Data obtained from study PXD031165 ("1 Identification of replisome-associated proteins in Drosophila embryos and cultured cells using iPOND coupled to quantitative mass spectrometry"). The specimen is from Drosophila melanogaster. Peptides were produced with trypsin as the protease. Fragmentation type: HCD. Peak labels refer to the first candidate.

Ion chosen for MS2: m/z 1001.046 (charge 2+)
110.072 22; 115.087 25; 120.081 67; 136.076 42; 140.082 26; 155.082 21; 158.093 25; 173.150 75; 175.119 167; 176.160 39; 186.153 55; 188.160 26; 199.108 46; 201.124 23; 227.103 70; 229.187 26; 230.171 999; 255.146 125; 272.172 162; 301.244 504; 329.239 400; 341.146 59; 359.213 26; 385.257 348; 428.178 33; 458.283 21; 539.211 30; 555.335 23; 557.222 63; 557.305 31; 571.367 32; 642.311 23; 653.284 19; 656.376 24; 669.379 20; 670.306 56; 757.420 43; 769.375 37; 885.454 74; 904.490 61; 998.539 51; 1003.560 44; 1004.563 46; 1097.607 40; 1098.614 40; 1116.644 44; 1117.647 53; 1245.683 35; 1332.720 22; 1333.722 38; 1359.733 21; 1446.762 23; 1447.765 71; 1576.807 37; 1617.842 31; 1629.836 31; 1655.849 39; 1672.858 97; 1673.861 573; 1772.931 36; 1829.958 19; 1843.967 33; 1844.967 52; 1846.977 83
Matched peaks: 175.119 = y1 | 272.172 = y2 | 385.257 = y3 | 557.305 = y5 | 656.376 = y6 | 757.420 = y7 | 904.490 = y8 | 1003.560 = y9 | 1116.644 = y10 | 1245.683 = y11 | 1332.720 = y12 | 1446.762 = y13 | 1672.858 = y15 | 329.239 = b1 | 555.335 = b3 | 669.379 = b4 | 885.454 = b6 | 998.539 = b7 | 1097.607 = b8 | 158.093 = y1-NH3 | 255.146 = y2-NH3 | 301.244 = a1 | 199.108 = internal PE-CO | 201.124 = internal TV | 227.103 = internal PE | 341.146 = internal PEN | 428.178 = internal PENS | 557.222 = internal PENSE | 670.306 = internal PENSEL | 120.081 = immonium F | 230.171 = cleaved tag | 1004.563 = y9 isotope | 1098.614 = b8 isotope | 1117.647 = y10 isotope
Match: (+229.16)-VPENSELVFTVGDIPR
Estimated confidence: almost certain
Other possibilities: none close
Molecular formula: C87[13C]4H146N21[15N]O28 | Source protein: Laminin subunit beta-1 (LanB1, P11046) | Protein positions: 611-626 | Measured neutral mass: 2000.077 Da